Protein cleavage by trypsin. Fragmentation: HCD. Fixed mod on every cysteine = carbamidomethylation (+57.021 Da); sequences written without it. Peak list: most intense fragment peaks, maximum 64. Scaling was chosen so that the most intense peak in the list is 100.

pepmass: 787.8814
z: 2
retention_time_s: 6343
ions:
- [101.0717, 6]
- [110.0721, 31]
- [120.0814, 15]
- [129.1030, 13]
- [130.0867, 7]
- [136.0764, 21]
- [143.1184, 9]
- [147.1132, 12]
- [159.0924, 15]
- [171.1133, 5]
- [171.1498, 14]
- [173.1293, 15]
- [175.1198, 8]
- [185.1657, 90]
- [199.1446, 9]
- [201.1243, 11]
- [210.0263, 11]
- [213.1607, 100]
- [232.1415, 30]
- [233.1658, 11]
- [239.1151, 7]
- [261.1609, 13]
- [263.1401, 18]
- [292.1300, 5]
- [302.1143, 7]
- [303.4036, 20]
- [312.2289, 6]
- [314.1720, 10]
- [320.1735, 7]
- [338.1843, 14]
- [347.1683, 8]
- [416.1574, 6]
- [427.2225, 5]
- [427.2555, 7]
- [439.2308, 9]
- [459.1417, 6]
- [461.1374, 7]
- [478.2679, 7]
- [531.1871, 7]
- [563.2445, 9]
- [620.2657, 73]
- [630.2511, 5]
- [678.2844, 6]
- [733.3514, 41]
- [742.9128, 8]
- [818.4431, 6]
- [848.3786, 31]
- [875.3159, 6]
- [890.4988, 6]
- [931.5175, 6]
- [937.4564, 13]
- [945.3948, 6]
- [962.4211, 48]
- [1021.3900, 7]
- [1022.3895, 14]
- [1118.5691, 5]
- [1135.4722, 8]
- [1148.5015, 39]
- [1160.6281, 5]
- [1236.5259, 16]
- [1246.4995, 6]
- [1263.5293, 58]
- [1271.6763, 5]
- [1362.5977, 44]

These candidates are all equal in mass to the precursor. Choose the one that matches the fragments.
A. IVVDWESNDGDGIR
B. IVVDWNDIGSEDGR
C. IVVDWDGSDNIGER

B
For the b and y ions, the match counts are 8 for A, 14 for B and 8 for C.

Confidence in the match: confident
Fragment annotation:
mz,ion
213.1607,b2
185.1657,a2
620.2657,y6
1263.5293,y11
962.4211,y9
1362.5977,y12
733.3514,y7
1148.5015,y10
848.3786,y8
232.1415,y2
159.0924,Imm-W
171.1498,internal-VV-CO
314.1720,internal-VVD
143.1184,internal-IG-CO
199.1446,internal-VV
563.2445,y5
347.1683,y3
175.1198,y1
427.2555,b4
302.1143,internal-DW
531.1871,internal-DWND
312.2289,b3
416.1574,internal-DWN
945.3948,y9-NH3
1246.4995,y11-NH3
171.1133,internal-IG